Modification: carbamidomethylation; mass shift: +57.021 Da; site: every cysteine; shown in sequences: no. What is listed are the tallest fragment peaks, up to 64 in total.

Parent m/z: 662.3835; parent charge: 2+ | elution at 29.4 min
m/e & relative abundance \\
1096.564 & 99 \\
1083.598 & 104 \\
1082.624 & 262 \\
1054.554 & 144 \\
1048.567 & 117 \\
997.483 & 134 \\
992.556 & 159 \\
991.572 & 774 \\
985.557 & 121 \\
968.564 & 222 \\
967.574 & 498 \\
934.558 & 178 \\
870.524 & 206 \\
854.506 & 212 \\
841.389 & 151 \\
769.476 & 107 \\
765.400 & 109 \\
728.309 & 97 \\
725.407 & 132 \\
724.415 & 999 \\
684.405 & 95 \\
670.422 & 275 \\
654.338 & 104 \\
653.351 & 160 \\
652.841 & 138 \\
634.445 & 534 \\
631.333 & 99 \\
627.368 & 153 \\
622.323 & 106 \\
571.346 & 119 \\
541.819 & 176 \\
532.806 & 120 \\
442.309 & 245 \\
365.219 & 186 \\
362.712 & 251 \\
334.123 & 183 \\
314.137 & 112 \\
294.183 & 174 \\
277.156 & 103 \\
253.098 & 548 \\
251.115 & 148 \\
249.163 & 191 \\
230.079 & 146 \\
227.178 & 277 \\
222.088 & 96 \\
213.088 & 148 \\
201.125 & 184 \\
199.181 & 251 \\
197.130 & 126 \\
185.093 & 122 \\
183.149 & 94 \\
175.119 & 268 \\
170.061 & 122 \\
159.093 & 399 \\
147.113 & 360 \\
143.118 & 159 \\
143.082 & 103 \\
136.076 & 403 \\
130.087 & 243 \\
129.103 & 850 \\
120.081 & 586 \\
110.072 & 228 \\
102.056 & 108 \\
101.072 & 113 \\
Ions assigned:
* 129.103 = y1-H2O
* 130.087 = y1-NH3
* 143.082 = b2
* 147.113 = y1
* 532.806 = y10-H2O^2+
* 541.819 = y10^2+
* 571.346 = y5
* 654.338 = b7
* 670.422 = y6
* 769.476 = y7
* 870.524 = y8
* 985.557 = y9
* 1082.624 = y10
First choice: AAVPDTVVE(me)PALK
Chance of being right: 0.45
Alternatives: none
Precursor neutral mass: 1322.752 Da

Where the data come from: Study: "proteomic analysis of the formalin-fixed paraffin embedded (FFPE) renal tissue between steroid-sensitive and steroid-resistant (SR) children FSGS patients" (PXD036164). The analysed material came from Homo sapiens. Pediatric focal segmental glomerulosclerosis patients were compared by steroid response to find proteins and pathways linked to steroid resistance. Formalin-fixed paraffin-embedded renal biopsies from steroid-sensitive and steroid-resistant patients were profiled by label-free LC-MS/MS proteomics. The peptides come from proteins digested with trypsin. Note that the data were acquired on Q Exactive HF with HCD fragmentation.